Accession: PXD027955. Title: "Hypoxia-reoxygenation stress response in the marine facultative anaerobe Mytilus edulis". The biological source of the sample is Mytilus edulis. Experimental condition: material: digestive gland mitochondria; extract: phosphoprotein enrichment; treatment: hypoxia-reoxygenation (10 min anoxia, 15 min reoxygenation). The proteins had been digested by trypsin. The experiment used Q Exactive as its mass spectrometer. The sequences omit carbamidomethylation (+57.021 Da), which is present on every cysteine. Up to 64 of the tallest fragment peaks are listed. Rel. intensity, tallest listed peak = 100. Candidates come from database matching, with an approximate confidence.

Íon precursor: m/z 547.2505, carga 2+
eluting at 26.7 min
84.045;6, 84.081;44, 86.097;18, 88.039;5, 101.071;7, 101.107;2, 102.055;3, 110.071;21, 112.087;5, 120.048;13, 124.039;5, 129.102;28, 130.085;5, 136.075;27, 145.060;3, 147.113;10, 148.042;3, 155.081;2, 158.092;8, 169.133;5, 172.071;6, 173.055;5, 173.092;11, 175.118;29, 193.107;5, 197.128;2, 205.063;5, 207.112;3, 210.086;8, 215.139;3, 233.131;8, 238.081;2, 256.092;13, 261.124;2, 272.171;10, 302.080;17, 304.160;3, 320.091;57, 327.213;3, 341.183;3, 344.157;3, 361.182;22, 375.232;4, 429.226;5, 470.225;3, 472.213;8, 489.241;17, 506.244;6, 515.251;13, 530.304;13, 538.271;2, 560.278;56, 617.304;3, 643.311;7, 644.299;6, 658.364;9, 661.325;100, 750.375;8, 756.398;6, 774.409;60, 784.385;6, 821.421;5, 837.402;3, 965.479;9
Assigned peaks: 175.118 is y1 | 304.160 is y2 | 361.182 is y3 | 489.241 is y4 | 560.278 is y5 | 661.325 is y6 | 774.409 is y7 | 173.055 is b2 | 320.091 is b3 | 158.092 is y1-NH3 | 344.157 is y3-NH3 | 472.213 is y4-NH3 | 643.311 is y6-H2O | 644.299 is y6-NH3 | 756.398 is y7-H2O | 256.092 is b3-CH4SO | 302.080 is b3-H2O | 470.225 is b5-CH4SO | 145.060 is a2 | 515.251 is precursor-CH4SO++ | 155.081 is internal TA-H2O | 173.092 is internal TA | 197.128 is internal LT-H2O | 215.139 is internal LT | 233.131 is internal M(ox)L-CO | 261.124 is internal M(ox)L | 84.045 is imm(E-H2O) | 86.097 is imm(L/I) | 88.039 is imm(D) | 101.071 is imm(Q) | 102.055 is imm(E) | 112.087 is imm(R-NH3)
Best match: GDM(ox)LTAQGER
Confidence in the match: fair
Also possible: DGM(ox)LTAQGER (speculative)